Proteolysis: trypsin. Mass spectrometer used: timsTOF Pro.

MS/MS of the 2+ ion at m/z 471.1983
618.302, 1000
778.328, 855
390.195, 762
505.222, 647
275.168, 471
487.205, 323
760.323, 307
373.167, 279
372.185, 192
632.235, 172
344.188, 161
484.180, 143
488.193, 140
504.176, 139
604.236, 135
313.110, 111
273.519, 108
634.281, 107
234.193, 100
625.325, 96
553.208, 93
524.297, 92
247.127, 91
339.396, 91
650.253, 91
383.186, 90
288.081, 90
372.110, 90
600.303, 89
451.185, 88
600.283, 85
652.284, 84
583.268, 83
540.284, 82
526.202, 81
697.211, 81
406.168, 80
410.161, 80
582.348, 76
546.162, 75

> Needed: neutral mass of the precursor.
Multiplying (m/z − 1.00728) by 2 gives a neutral mass of 940.382 Da.

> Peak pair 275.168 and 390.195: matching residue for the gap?
The step is 115.027; asparagine (N) with deamidation has residue mass 115.027 and matches it.

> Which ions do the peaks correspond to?
y3+ 275.168
int. DN(deam)G 288.081
y4-H2O+ 372.185
y4-NH3+ 373.167
y4+ 390.195
y5-H2O+ 487.205
y5-NH3+ 488.193
y5+ 505.222
y6-H2O+ 600.283
y6+ 618.302
y7-H2O+ 760.323
y7+ 778.328

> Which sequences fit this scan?
YC(cam)LDN(deam)GAK (confidence 95%)

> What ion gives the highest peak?
m/z 618.302 is identified as y6+, representing the last 6 residues (LDNGAK), charge 1+.

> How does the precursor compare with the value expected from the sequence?
Error in ppm: -14.8 (calculated m/z 471.2053).

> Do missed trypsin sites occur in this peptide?
No, none.